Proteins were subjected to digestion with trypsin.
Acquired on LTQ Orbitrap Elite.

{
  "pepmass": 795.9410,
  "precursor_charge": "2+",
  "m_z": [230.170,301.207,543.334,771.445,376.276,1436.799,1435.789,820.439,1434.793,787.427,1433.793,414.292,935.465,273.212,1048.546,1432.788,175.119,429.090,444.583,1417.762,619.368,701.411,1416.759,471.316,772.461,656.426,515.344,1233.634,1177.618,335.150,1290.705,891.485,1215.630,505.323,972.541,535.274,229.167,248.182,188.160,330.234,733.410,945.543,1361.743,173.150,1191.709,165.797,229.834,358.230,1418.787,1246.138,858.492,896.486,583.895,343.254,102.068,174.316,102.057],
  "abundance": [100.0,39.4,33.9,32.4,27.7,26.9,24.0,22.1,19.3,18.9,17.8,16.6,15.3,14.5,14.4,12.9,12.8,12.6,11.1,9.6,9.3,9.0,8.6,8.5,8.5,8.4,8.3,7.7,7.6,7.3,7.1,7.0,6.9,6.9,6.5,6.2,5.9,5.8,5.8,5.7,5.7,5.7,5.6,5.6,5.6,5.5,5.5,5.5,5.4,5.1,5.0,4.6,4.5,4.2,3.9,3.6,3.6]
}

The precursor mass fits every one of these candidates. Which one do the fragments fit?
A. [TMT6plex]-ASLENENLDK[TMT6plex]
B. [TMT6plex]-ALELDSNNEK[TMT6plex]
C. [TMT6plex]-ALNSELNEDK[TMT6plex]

[TMT6plex]-ALELDSNNEK[TMT6plex], listed as B. The number of matched b and y ions is 2 for A, 13 for B and 3 for C.

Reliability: almost certain
Fragment assignments:
376.276: y1
505.323: y2
619.368: y3
733.410: y4
820.439: y5
935.465: y6
1048.546: y7
301.207: b1
414.292: b2
543.334: b3
656.426: b4
771.445: b5
858.492: b6
273.212: a1
515.344: a3
787.427: precursor-NH3^2+
230.170: tag ion